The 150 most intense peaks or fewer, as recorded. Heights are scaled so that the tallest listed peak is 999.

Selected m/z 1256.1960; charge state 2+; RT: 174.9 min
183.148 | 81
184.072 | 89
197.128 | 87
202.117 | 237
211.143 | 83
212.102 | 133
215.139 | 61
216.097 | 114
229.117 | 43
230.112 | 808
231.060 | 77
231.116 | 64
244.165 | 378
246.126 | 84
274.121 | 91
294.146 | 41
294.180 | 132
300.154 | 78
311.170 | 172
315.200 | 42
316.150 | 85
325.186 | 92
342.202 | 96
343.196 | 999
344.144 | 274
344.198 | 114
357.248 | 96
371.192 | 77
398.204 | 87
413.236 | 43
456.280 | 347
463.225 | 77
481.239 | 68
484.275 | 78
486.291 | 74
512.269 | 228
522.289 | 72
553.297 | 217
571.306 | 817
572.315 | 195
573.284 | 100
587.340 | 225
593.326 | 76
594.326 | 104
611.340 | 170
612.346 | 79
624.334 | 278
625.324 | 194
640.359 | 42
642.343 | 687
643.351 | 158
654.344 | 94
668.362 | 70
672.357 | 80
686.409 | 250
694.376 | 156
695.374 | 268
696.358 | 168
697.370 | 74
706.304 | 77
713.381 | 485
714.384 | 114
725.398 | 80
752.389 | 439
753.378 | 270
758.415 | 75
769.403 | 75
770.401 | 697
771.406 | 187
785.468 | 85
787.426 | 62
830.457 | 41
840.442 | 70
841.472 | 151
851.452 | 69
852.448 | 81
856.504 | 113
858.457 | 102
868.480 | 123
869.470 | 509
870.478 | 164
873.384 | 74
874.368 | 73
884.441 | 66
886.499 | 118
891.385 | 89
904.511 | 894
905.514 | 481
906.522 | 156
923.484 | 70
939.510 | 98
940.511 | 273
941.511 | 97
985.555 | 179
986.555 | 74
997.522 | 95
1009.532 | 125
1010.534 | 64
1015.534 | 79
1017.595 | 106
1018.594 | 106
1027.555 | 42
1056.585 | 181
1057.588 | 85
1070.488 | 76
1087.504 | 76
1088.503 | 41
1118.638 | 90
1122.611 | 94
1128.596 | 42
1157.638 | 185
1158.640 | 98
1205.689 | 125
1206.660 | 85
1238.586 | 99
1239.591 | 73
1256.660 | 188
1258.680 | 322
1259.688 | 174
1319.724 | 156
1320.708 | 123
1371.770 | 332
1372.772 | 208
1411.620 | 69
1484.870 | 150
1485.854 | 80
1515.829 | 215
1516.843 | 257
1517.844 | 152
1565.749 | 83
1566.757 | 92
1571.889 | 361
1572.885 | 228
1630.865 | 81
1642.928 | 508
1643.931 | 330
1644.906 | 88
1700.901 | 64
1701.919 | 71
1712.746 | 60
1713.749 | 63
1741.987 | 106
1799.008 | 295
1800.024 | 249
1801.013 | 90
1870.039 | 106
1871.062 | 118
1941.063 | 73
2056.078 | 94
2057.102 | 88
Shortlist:
1. [+57.0215]-TALLDAAGVASLLTTAEAVVTEIPK (confidence 0.75)
Explained peaks:
| m/z | ion |
|---|---|
| 244.165 | y2 +PK |
| 357.248 | y3 +I |
| 486.291 | y4 +E |
| 587.340 | y5 +T |
| 686.409 | y6 +V |
| 785.468 | y7 +V |
| 856.504 | y8 +A |
| 985.555 | y9 +E |
| 1056.585 | y10 +A |
| 1157.638 | y11 +T |
| 1258.680 | y12 +T |
| 1371.770 | y13 +L |
| 1484.870 | y14 +L |
| 1571.889 | y15 +S |
| 1642.928 | y16 +A |
| 1741.987 | y17 +V |
| 1799.008 | y18 +G |
| 1870.039 | y19 +A |
| 1941.063 | y20 +A |
| 230.112 | b2 +[+57.0215]-TA |
| 343.196 | b3 +L |
| 456.280 | b4 +L |
| 571.306 | b5 +D |
| 642.343 | b6 +A |
| 713.381 | b7 +A |
| 770.401 | b8 +G |
| 869.470 | b9 +V |
| 940.511 | b10 +A |
| 212.102 | b2-H2O |
| 325.186 | b3-H2O |
| 553.297 | b5-H2O |
| 624.334 | b6-H2O |
| 695.374 | b7-H2O |
| 752.389 | b8-H2O |
| 851.452 | b9-H2O |
| 1009.532 | b11-H2O |
| 1122.611 | b12-H2O |
| 202.117 | a2 |
| 315.200 | a3 |
| 841.472 | a9 |
| 183.148 | int. IP-CO |
| 197.128 | int. LT-H2O |
| 211.143 | int. IP |
| 215.139 | int. LT |
| 229.117 | int. LD |
| 300.154 | int. LDA |
| 342.202 | int. LLD |
| 371.192 | int. LDAA |
| 413.236 | int. ALLD |
| 231.116 | b2 isotope |
| 344.198 | b3 isotope |
| 572.315 | b5 isotope |
| 643.351 | b6 isotope |
| 714.384 | b7 isotope |
| 771.406 | b8 isotope |
| 870.478 | b9 isotope |
| 941.511 | b10 isotope |
| 986.555 | y9 isotope |
| 1010.534 | b11-H2O isotope |
| 1057.588 | y10 isotope |
| 1158.640 | y11 isotope |
| 1259.688 | y12 isotope |
| 1372.772 | y13 isotope |
| 1572.885 | y15 isotope |
| 1643.931 | y16 isotope |
| 1800.024 | y18 isotope |
| 1801.013 | y18 2nd isotope |

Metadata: Source organism: Mus musculus. Experimental condition: genotype: wild type. The proteins underwent trypsin digestion. MS/MS on Q Exactive Plus, fragmentation by HCD.